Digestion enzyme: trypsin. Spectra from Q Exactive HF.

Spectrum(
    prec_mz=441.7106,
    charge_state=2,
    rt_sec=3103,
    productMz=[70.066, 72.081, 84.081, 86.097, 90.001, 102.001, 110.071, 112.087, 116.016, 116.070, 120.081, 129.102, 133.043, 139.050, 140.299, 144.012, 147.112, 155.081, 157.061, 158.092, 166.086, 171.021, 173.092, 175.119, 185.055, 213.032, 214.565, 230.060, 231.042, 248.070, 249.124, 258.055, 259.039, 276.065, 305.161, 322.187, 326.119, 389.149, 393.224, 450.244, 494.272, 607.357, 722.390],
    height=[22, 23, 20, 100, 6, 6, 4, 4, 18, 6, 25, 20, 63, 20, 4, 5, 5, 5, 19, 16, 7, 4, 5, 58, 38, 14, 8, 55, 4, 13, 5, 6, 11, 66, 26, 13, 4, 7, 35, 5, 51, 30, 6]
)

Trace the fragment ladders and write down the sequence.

The precursor, m/z 441.7106 with charge state 2+, has neutral mass 881.407 Da.

y series, C-terminal residue first, counted from water plus a proton (19.018):
y1 175.119: +156.101 = R
y2 322.187: +147.068 = F
y3 393.224: +71.037 = A
y4 494.272: +101.048 = T
y5 607.357: +113.085 = L/I
y6 722.390: +115.033 = D
What is left from the last y ion to MH+: 160.02 = C(+57.02)

b-ion series, N-terminus onward, starting at 1.007 (a proton):
b2 276.065: +275.058 = a gap consistent with C(+57.02) + D
b3 389.149: +113.084 = L/I

The spectrum is assigned to C[+57.0215]DLTAFR, calculated mass 881.407 Da. The masses do not tell L from I, so that choice is not read from the ladders.

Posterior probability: 99%
Explained peaks: immonium L/I (86.097); immonium R-NH3 (112.087); immonium F (120.081); a1 (133.043); TA-H2O internal (155.081); y1-NH3 (158.092); TA internal (173.092); y1 (175.119); a2 (248.070); b2-H2O (258.055); b2 (276.065); y2-NH3 (305.161); y2 (322.187); b3 (389.149); y3 (393.224); y4 (494.272); y5 (607.357); y6 (722.390)